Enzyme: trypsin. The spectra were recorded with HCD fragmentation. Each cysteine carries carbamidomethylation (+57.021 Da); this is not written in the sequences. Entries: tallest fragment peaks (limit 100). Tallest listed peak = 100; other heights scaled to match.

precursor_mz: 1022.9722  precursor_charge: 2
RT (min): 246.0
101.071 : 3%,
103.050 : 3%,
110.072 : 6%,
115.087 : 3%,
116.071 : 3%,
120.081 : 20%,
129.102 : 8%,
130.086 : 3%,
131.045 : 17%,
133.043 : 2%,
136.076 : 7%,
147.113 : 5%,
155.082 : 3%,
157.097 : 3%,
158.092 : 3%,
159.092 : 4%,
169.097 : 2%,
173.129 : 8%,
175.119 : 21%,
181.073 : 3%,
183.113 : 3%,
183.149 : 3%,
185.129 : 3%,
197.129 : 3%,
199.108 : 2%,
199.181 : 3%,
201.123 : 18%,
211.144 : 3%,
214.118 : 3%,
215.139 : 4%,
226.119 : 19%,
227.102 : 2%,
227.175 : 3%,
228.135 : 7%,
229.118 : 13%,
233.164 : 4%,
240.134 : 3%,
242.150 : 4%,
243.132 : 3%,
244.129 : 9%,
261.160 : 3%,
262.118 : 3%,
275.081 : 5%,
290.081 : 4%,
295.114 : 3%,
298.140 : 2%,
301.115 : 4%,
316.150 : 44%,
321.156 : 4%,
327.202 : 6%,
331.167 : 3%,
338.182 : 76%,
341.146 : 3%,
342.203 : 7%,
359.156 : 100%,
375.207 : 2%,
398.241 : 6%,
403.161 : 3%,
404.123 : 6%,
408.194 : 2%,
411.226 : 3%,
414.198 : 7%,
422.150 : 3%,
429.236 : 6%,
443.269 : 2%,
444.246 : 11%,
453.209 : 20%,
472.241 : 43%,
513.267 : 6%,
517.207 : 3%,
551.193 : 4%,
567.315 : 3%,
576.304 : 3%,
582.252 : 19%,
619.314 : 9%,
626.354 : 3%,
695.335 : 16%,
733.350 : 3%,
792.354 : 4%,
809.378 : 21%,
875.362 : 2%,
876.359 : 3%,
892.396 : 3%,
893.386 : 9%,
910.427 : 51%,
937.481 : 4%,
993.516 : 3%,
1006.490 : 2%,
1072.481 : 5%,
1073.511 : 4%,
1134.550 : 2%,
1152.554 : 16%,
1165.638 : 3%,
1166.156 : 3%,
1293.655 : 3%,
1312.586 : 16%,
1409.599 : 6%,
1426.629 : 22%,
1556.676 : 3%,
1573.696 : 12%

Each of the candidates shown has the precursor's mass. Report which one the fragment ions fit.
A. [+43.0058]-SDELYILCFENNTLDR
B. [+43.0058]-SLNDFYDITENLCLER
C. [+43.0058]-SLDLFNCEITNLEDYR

It's C: [+43.0058]-SLDLFNCEITNLEDYR.

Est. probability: 99%
Ions assigned: a(1) (103.050); imm F (120.081); b(1) (131.045); imm C(cam) (133.043); imm Y (136.076); y(1)-NH3 (158.092); y(1) (175.119); int IT-H2O (197.129); int LD-CO (201.123); int IT (215.139); b(2)-H2O (226.119); int NL (228.135); int LD (229.118); int LF-CO (233.164); int EI (243.132); b(2) (244.129); int LF (261.160); int FN (262.118); int NC (275.081); int CE (290.081); y(2)-NH3 (321.156); y(2) (338.182); b(3)-H2O (341.146); int LDL (342.203); b(3) (359.156); int NCE (404.123); int FNC (422.150); a(4) (444.246); y(3) (453.209); b(4) (472.241); int NCEI (517.207); int FNCE (551.193); y(4) (582.252); b(5) (619.314); y(5) (695.335); b(6) (733.350); y(6)-NH3 (792.354); y(6) (809.378); b(7)-NH3 (876.359); y(14)-H2O 2+ (892.396); b(7) (893.386); y(7) (910.427); y(8)-NH3 (1006.490); y(9)-H2O (1134.550); y(9) (1152.554); y(10) (1312.586); y(11)-NH3 (1409.599); y(11) (1426.629); y(12)-NH3 (1556.676); y(12) (1573.696)